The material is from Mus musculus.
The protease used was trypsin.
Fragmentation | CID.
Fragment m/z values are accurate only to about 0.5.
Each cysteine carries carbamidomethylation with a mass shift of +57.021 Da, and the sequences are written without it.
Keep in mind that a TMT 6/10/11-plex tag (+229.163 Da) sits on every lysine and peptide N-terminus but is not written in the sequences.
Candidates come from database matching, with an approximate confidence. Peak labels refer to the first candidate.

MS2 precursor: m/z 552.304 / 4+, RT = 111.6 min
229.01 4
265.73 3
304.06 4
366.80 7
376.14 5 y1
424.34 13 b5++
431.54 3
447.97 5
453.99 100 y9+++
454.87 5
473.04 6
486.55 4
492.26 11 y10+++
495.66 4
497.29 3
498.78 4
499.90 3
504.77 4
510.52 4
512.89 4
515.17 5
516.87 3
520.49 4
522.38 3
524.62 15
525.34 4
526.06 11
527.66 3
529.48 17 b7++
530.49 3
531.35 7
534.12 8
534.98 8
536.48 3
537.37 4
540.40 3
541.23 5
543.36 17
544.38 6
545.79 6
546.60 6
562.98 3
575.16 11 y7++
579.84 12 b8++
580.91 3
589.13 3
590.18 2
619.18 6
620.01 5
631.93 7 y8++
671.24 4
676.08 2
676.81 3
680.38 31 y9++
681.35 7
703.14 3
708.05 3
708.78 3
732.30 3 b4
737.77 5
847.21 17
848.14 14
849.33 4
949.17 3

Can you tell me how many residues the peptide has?
14 residues in total.

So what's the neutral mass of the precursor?
That works out to 2205.187 Da: (m/z − 1.00728) × 4.

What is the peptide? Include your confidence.
LFELDPLTGEWHYK
Estimated probability: 0.99

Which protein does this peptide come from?
Oxysterol-binding protein-related protein 8 (Osbpl8, B9EJ86), residues 731 to 744.

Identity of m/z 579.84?
Ion: b8++. m/z: 579.84. Corresponds to the first 8 residues (LFELDPLT), charge 2+.